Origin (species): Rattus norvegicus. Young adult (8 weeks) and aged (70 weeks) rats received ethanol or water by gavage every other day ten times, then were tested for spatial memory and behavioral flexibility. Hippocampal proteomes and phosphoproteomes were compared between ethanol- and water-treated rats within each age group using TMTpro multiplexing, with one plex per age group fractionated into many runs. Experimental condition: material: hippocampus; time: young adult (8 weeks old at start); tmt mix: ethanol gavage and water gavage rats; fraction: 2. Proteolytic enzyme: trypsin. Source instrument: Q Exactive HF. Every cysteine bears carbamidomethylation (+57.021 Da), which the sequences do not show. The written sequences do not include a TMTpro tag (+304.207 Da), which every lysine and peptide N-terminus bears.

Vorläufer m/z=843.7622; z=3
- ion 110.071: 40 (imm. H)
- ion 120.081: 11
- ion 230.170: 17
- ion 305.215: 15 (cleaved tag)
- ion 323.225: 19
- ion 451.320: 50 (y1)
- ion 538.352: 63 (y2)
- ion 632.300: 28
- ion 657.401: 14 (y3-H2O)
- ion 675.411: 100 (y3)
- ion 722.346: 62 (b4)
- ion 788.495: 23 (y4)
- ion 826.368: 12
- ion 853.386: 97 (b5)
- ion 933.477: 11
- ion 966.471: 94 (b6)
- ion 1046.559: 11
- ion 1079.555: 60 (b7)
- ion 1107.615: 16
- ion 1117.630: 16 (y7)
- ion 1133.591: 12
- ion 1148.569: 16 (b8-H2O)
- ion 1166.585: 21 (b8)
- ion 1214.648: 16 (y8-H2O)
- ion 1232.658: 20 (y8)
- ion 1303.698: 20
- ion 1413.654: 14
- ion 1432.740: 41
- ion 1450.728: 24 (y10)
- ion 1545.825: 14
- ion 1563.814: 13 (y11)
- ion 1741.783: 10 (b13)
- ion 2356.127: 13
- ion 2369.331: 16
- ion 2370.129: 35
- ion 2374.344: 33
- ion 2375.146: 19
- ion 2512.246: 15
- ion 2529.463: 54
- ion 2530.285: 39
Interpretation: GCAEMIISMDSNQIHSK (prob. 99%)
Modified residues: only the fixed ones
Matched intensity: 63%
Precursor neutral mass: 2528.265 Da
Order taken from the database: G1-E4, S11-Q13